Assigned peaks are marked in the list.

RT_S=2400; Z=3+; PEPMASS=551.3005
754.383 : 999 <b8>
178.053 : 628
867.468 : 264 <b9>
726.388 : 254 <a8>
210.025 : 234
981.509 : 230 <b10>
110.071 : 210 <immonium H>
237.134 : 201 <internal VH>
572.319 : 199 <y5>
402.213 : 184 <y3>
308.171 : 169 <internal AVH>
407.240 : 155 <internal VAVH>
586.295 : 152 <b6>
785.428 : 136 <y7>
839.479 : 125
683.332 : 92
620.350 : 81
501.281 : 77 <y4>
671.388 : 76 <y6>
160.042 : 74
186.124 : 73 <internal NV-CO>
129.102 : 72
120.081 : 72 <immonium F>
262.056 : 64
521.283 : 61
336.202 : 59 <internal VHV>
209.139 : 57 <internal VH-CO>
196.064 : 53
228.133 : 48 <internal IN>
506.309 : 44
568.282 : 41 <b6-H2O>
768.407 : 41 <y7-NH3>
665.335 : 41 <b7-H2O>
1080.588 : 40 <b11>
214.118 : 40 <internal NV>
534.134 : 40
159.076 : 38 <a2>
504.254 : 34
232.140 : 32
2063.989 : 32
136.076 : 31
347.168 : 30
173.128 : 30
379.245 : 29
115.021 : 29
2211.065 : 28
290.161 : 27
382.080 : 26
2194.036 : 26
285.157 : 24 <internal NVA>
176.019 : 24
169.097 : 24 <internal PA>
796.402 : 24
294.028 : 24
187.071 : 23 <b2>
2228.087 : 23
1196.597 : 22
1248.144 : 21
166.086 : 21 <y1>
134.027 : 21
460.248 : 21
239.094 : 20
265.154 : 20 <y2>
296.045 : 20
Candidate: DAVRGSPAINVAVHVF (99%)
PTMs: none; Molecular formula: C74H118N22O21; Precursor error: -2.7 ppm; Explained intensity: 65%; Bond coverage: 10 of 15; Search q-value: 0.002; Residues the ladder does not order: D1-A2, V3-S6, P7-A8

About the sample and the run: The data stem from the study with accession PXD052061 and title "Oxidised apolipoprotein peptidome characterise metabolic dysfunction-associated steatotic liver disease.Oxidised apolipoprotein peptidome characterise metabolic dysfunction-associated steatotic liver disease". The material is from Homo sapiens. Sample details: material: serum. No protease was added before measurement. The spectra were recorded on Q Exactive.